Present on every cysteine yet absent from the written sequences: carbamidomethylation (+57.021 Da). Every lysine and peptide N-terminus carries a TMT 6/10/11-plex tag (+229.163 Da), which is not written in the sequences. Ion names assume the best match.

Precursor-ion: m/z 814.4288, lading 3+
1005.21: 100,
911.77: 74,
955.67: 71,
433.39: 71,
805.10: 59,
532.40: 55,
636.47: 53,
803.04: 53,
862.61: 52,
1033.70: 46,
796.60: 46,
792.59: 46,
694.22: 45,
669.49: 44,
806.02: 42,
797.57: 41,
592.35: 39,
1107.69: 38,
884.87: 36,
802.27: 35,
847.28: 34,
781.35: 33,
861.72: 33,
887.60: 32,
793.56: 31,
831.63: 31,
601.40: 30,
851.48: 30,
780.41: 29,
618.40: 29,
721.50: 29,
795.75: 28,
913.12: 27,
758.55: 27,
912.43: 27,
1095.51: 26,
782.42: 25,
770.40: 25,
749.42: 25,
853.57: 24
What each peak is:
y2 433.39
y3 532.40
y4 669.49
b5 721.50
b6 792.59
y6 887.60
b17++ 955.67
b18++ 1005.21
b19++ 1033.70
b9 1107.69
Plausible peptides:
#1 TFSGVASVESSSGEAFHVGK, probability 90%
Elemental formula: C102[13C]8H171N25[15N]2O35
Calculated mass: 2440.2640 Da
Precursor mass error: +0.2 ppm
Bond coverage: 8 of 19
Protein's organism: Bos taurus
Observed mass: 2440.265 Da
Cleavage: one end was not made by the enzyme
Order not fixed by the main ion series: T1-V5, S7-E9, S10-E14, A15-F16

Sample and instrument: The analysed material came from Homo sapiens. The sample: material: GFP-trap pulldown from cultured cells; treatment: GFP-trap pull-down; method: TMT 10plex, high-pH fractionated, SPS-MS3, Proteome Discoverer result file. Protein digestion was performed with trypsin. Fragmentation: CID. Fragment masses are of low resolution, good to about 0.5 m/z.